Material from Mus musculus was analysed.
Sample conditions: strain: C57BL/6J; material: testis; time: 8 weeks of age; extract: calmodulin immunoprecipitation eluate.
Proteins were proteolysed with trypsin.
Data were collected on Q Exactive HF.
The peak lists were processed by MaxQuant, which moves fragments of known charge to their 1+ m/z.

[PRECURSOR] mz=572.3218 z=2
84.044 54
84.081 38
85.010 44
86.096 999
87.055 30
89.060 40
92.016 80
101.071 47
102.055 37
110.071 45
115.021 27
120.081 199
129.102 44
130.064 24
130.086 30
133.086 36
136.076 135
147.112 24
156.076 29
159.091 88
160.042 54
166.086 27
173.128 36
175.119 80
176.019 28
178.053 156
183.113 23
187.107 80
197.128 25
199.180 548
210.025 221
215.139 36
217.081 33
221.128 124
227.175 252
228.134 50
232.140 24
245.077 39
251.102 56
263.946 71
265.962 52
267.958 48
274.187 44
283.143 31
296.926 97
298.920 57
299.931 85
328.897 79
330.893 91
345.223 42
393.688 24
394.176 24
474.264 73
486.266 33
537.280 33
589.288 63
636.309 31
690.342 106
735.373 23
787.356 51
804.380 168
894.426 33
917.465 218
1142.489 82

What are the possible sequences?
{"LIINTDELGR": 0.99}

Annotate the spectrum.
84.044: Imm-E-H2O, 86.096: Imm-L/I, 87.055: Imm-N, 102.055: Imm-E, 175.119: y1+, 199.180: a2+, 217.081: int. TD, 227.175: b2+, 228.134: int. IN, 232.140: y2+, 245.077: int. DE, 345.223: y3+, 393.688: y7-H2O++, 394.176: y7-NH3++, 474.264: y4+, 589.288: y5+, 690.342: y6+, 787.356: y7-NH3+, 804.380: y7+, 917.465: y8+

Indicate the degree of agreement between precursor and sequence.
Against the calculated m/z of 572.3220, the error is -0.4 ppm.

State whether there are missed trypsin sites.
There are none.

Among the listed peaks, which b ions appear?
b2.

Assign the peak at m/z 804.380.
The signal at m/z 804.380 corresponds to y7+, namely the last 7 residues (NTDELGR), charge 1+.